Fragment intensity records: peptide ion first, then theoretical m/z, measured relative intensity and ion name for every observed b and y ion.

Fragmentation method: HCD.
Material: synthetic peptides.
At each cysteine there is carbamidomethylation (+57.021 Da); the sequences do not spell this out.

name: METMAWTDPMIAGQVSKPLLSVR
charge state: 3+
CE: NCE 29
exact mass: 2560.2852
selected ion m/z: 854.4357
175.119: 6 (y1+) | 261.090: 26 (b2+) | 361.219: 5 (y3+) | 362.138: 40 (b3+) | 493.179: 3 (b4+) | 564.216: 8 (b5+) | 592.362: 2 (y11++) | 627.880: 8 (y12++) | 684.440: 30 (y6+) | 749.942: 2 (y14++)
750.295: 5 (b6+) | 798.469: 100 (y15++) | 812.535: 5 (y7+) | 855.982: 27 (y16++) | 899.567: 20 (y8+) | 906.506: 56 (y17++) | 998.636: 10 (y9+) | 999.546: 63 (y18++) | 1035.064: 40 (y19++) | 1100.584: 10 (y20++)
1126.694: 5 (y10+) | 1151.108: 12 (y21++) | 1183.716: 23 (y11+) | 1215.630: 2 (y22++) | 1254.753: 28 (y12+) | 1367.837: 4 (y13+) | 1595.930: 4 (y15+) | 1710.957: 2 (y16+)
$$$$

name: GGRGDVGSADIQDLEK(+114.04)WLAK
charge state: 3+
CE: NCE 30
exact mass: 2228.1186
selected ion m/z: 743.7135
147.113: 13 (y1+) | 218.150: 21 (y2+) | 271.151: 2 (b3+) | 331.234: 10 (y3+) | 343.664: 4 (b8++) | 379.183: 2 (b9++) | 436.696: 35 (b10++) | 443.200: 7 (b5+) | 444.751: 1 (y6++) | 493.239: 7 (b11++)
501.293: 3 (y7++) | 517.313: 17 (y4+) | 542.268: 9 (b6+) | 557.268: 4 (b12++) | 558.806: 4 (y8++) | 599.290: 9 (b7+) | 614.781: 12 (b13++) | 622.835: 5 (y9++) | 679.377: 4 (y10++) | 686.322: 11 (b8+)
757.359: 16 (b9+) | 759.451: 17 (y5+) | 844.436: 1 (y14++) | 856.914: 4 (b16++) | 872.386: 100 (b10+) | 888.494: 25 (y6+) | 893.970: 2 (y15++) | 949.953: 4 (b17++) | 985.470: 29 (b11+) | 1001.578: 16 (y7+)
1006.495: 5 (b18++) | 1042.014: 4 (b19++) | 1113.528: 7 (b12+) | 1116.605: 33 (y8+) | 1228.555: 10 (b13+) | 1244.663: 16 (y9+) | 1341.639: 2 (b14+) | 1470.682: 3 (b15+) | 1472.774: 2 (y11+)
$$$$

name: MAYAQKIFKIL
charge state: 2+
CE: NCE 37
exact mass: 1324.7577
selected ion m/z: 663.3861
132.102: 14 (y1+) | 203.085: 100 (b2+) | 245.186: 37 (y2+) | 366.148: 74 (b3+) | 373.281: 19 (y3+) | 437.185: 18 (b4+) | 520.349: 9 (y4+) | 565.244: 16 (b5+) | 597.839: 8 (b10++) | 693.339: 13 (b6+)
761.528: 15 (y6+) | 806.423: 59 (b7+) | 889.587: 7 (y7+) | 953.491: 24 (b8+) | 960.624: 14 (y8+) | 1081.586: 9 (b9+) | 1123.687: 6 (y9+) | 1194.724: 6 (y10+)
$$$$

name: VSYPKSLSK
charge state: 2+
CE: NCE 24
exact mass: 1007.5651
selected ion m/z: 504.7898
147.113: 10 (y1+) | 187.108: 22 (b2+) | 234.145: 6 (y2+) | 330.208: 6 (y6++) | 350.171: 3 (b3+) | 411.740: 68 (y7++) | 434.261: 3 (y4+) | 455.256: 48 (y8++) | 562.356: 3 (y5+) | 659.409: 100 (y6+)
775.435: 4 (b7+) | 822.472: 35 (y7+) | 862.467: 7 (b8+) | 909.504: 35 (y8+)
$$$$